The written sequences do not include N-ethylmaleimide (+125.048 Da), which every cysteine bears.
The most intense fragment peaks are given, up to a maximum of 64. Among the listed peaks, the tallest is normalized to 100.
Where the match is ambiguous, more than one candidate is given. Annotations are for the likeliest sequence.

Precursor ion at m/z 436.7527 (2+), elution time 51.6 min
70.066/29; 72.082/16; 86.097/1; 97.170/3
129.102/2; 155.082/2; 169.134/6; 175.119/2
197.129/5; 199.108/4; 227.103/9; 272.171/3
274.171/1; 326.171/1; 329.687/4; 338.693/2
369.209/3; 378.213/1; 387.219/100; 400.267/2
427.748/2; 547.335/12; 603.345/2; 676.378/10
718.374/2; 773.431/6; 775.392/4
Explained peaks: immonium P at 70.066, immonium V at 72.082, a2 at 169.134, y1 at 175.119, b2 at 197.129, PE-CO internal at 199.108, PE internal at 227.103, y2 at 272.171, y4++ at 274.171, b3 at 326.171, y5-H2O++ at 329.687, y5++ at 338.693, y6-H2O++ at 378.213, y6++ at 387.219, y3 at 400.267, prec-H2O++ at 427.748, y4 at 547.335, y5 at 676.378, y6 at 773.431
Likeliest peptide: VPEFKPR - very strong
Modifications: none | Elemental formula: C41H65N11O10 | Calculated monoisotopic mass: 871.4916 Da | Precursor error: -0.8 ppm | From protein: E1 ubiquitin-activating enzyme (Uba1, Q8T0L3) | Taxon: Drosophila melanogaster | Precursor neutral mass: 871.491 Da

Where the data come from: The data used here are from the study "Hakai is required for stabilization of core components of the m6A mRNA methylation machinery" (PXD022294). Organism of origin: Drosophila melanogaster. Experimental condition: strain: S2R+; material: cells; genotype: control knockdown (lacZ dsRNA). Peptides were generated by digestion with trypsin. Instrument used: Q Exactive Plus. Fragmentation used: HCD.